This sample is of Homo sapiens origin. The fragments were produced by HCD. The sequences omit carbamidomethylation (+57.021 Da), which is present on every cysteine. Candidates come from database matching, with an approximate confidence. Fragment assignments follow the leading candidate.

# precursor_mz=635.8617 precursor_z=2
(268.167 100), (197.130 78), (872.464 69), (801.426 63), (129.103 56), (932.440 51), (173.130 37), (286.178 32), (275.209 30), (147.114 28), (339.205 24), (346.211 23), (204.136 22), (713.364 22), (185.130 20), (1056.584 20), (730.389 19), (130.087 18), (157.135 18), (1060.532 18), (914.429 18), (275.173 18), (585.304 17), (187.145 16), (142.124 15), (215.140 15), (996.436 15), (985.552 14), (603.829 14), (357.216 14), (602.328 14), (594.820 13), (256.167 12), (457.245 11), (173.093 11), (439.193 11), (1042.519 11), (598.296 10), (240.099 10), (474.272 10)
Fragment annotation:
y1 +K: 147.114
y2 +G: 204.136
y3 +A: 275.173
y4 +A: 346.211
y5 +Q: 474.272
y6 +Q: 602.328
y7 +Q: 730.389
y8 +A: 801.426
y9 +A: 872.464
y10 +L: 985.552
y11 +A: 1056.584
b2 +LT: 215.140
b3 +A: 286.178
y1-18: 129.103
y1-17: 130.087
y5-17: 457.245
y6-17: 585.304
y7-17: 713.364
b2-18: 197.130
b3-18: 268.167
a2: 187.145
int(AL-28): 157.135
int(TA): 173.093
int(AL): 185.130
int(ALA): 256.167
int(TALA): 357.216
Putative peptide: LTALAAQQQAAGK
Reliability: 0.99
Also possible: none
Elemental formula: C54H95N17O18; Theoretical neutral mass: 1269.7041 Da; Taxon: Homo sapiens; Order not shown by the fragments: L1-T2